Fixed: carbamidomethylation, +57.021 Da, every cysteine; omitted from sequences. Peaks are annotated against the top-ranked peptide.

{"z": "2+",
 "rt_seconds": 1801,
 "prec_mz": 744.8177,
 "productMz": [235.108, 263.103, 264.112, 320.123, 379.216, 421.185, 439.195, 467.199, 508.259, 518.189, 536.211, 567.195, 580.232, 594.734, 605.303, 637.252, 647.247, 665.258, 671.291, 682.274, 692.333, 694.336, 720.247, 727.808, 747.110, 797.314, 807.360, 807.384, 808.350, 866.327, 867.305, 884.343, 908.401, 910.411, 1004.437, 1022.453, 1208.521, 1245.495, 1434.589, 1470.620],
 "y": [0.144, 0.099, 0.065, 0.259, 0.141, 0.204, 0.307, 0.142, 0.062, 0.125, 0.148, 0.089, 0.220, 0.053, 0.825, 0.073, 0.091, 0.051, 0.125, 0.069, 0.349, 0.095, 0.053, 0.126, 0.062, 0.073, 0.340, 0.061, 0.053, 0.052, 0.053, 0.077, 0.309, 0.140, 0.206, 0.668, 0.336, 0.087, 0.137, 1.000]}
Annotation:
605.303	y5
1022.453	y9
692.333	y6
807.360	y7
1208.521	y11-18
908.401	y8
439.195	a4
320.123	b3
1004.437	y9-18
235.108	a2
467.199	b4
379.216	y3
671.291	y12^2
263.103	b2
884.343	b8
797.314	b7
682.274	b6
508.259	y4
867.305	b8-17
866.327	b8-18
665.258	b6-17
Top hit: FDGFNTDSPEFGR [99%]
Precursor error: -7.3 ppm | Bond coverage: 10 of 12 | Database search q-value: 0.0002 | Cleavage: one end was not made by the enzyme | Residues whose order the peaks leave open: F11-R13

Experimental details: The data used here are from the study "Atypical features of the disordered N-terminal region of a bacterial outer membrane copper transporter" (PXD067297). The biological material was derived from Caulobacter vibrioides NA1000. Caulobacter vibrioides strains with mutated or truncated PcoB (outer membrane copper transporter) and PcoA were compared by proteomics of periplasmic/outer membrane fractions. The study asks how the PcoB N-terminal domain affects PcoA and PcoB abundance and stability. Recorded for this sample: strain: NA1000; medium: PYE. Cleavage enzyme: trypsin. MS/MS acquired on timsTOF Pro.